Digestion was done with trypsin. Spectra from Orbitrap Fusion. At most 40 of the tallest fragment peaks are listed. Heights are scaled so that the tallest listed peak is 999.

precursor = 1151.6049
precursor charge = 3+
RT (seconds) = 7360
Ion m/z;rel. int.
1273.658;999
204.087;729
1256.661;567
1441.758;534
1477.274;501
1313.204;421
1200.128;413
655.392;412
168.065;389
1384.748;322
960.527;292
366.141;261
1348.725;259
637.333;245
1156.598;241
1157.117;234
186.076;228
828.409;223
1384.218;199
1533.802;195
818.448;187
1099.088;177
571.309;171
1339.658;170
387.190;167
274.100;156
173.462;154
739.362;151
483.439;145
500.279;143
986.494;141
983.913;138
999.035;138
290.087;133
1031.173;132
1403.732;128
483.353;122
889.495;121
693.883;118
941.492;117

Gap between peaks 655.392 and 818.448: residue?
Subtraction gives 163.056, which matches the residue mass of tyrosine (Y) (163.063).

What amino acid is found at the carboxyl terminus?
R (arginine).

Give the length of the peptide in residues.
It contains 34 residues.

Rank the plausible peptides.
DTGLLADAALLSDTVRPTNAALPTDAAYPAVNVR
Confidence: 99%

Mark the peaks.
274.100 (b3), 387.190 (b4), 500.279 (b5), 571.309 (b6), 637.333 (y12++), 655.392 (y6), 693.883 (y13++), 739.362 (b8-H2O), 818.448 (y7), 828.409 (b9), 889.495 (y8), 941.492 (b10), 960.527 (y9), 999.035 (y19++), 1099.088 (y21++), 1156.598 (y22++), 1157.117 (y22++ isotope), 1200.128 (y23++), 1256.661 (b13), 1273.658 (y12), 1313.204 (y25++), 1339.658 (b14-H2O), 1348.725 (y26++), 1384.218 (y27++), 1441.758 (y28++), 1477.274 (y29++), 1533.802 (y30++)

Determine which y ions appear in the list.
y6, y7, y8, y9, y12, y13, y19, y21, y22, y23, y25, y26, y27, y28, y29 and y30.

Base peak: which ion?
m/z 1273.658: y12, the last 12 residues (PTDAAYPAVNVR), charge 1+.

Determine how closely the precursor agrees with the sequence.
Calculated m/z 1151.6055 implies an error of -0.5 ppm.

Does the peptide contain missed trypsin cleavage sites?
There are none.